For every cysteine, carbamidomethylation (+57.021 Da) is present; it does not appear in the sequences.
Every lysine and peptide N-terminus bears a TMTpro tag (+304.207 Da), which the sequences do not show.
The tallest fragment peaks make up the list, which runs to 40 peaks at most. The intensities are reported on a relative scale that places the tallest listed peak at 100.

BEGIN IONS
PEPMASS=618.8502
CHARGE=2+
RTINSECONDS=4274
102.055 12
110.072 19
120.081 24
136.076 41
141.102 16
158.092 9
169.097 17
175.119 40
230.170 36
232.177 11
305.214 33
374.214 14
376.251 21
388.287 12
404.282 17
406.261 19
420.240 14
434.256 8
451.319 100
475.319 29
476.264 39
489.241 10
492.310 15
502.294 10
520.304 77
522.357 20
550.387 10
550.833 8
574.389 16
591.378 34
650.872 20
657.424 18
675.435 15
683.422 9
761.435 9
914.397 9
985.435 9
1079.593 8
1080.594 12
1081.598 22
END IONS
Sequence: VLEDMGLR
Certainty: probable, 90%
Formula: C47[13C]7H94N12[15N]2O16S | Monoisotopic mass: 1235.6868 Da | Intensity explained: 18% | Cleavages seen: 3 of 7 | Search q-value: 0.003
Fragment matches: 102.055 = immonium E, 158.092 = y1-NH3, 175.119 = y1, 305.214 = cleaved tag, 404.282 = b1, 476.264 = y4, 761.435 = b4

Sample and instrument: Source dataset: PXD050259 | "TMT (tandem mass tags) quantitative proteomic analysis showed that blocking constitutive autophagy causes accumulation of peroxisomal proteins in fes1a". Material from Arabidopsis thaliana was analysed. The sample: material: seedlings; medium: MS solid medium. The digestion used trypsin. The mass spectrometer used was Q Exactive HF, with HCD as the fragmentation method.